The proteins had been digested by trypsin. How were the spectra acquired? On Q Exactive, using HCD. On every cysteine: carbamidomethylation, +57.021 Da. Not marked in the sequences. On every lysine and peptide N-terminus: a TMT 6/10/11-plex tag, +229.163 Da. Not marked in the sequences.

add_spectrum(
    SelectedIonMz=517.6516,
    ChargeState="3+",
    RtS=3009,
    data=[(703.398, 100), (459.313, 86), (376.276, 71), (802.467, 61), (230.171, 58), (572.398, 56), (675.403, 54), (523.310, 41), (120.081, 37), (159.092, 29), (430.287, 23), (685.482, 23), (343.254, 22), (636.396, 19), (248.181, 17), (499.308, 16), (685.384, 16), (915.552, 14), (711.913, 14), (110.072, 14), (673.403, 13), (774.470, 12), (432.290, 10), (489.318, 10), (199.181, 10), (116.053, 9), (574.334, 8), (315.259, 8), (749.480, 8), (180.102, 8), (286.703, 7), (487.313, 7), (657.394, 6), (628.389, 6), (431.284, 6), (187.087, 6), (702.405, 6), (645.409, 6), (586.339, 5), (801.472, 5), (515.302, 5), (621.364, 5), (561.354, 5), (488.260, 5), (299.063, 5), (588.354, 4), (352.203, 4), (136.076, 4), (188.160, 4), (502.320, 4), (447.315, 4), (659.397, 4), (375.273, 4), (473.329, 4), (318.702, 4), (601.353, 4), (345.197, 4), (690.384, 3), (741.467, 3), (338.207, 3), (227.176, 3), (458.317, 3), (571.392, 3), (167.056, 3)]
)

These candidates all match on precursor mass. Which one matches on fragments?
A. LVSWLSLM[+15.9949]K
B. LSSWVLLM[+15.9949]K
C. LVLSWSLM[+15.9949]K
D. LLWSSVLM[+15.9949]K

It's B: LSSWVLLM[+15.9949]K. Matched b and y ions: 6 for A, 10 for B, 6 for C and 6 for D.

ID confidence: confident
Assigned peaks: imm W at 159.092, internal LL-CO at 199.181, internal LL at 227.176, tag ion at 230.171, y3-CH4SO(2+) at 286.703, a1 at 315.259, y3(2+) at 318.702, b1 at 343.254, y1 at 376.276, b2 at 430.287, y2-CH4SO at 459.313, b3-H2O at 499.308, y2 at 523.310, y3-CH4SO at 572.398, y3 at 636.396, a4 at 675.403, b4-H2O at 685.384, y4-CH4SO at 685.482, b4 at 703.398, y4 at 749.480, a5 at 774.470, b5 at 802.467, b6 at 915.552